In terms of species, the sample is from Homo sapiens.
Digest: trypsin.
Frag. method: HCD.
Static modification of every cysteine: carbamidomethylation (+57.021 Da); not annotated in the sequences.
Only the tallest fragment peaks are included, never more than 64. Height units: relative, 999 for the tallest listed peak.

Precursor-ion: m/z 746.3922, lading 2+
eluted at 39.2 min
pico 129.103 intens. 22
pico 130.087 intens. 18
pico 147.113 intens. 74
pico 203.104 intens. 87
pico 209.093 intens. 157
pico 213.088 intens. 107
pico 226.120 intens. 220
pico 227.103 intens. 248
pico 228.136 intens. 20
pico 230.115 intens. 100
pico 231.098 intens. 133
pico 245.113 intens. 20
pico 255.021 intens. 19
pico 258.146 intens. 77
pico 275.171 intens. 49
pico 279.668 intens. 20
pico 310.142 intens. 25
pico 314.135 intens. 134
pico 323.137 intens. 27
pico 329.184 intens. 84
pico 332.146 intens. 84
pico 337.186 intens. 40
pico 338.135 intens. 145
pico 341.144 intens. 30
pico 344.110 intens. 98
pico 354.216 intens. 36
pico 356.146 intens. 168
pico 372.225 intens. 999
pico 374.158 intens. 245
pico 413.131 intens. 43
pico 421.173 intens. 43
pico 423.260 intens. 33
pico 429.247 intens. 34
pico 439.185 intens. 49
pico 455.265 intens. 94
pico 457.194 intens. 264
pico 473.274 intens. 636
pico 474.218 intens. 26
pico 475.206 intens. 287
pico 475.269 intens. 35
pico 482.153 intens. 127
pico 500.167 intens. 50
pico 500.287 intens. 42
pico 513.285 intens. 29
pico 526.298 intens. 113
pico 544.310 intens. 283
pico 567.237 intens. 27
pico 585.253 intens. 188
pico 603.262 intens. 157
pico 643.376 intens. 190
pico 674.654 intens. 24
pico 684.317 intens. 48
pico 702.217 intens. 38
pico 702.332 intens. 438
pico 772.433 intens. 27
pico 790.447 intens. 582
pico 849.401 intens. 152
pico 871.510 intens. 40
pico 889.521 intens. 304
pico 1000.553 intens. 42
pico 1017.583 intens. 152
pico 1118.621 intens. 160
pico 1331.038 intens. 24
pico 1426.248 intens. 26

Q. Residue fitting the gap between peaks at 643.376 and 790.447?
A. Subtraction gives 147.071, which matches the residue mass of phenylalanine (F) (147.068).

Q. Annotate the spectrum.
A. y1 = 147.113, y2 = 275.171, y3 = 372.225, y4 = 473.274, y5 = 544.310, y6 = 643.376, y7 = 790.447, y8 = 889.521, y9 = 1017.583, y10 = 1118.621, b2 = 245.113, b3 = 374.158, b4 = 475.206, b5 = 603.262, b6 = 702.332, b7 = 849.401, y1-H2O = 129.103, y1-NH3 = 130.087, y2-NH3 = 258.146, y3-H2O = 354.216, y4-H2O = 455.265, y5-H2O = 526.298, y7-H2O = 772.433, y8-H2O = 871.510, y9-NH3 = 1000.553, y9-H2O++ = 500.287, b2-H2O = 227.103, b3-H2O = 356.146, b4-H2O = 457.194, b5-H2O = 585.253, b6-H2O = 684.317, TE-CO internal = 203.104, TE-H2O internal = 213.088, PQ internal = 226.120, QV internal = 228.136, TQ internal = 230.115, TE internal = 231.098, TET-H2O internal = 314.135, TQV internal = 329.184, TET internal = 332.146

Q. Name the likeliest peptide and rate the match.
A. {"(ac)-TTETQVFVATPQK": 0.99}

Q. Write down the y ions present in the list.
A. y1, y2, y3, y4, y5, y6, y7, y8, y9 and y10.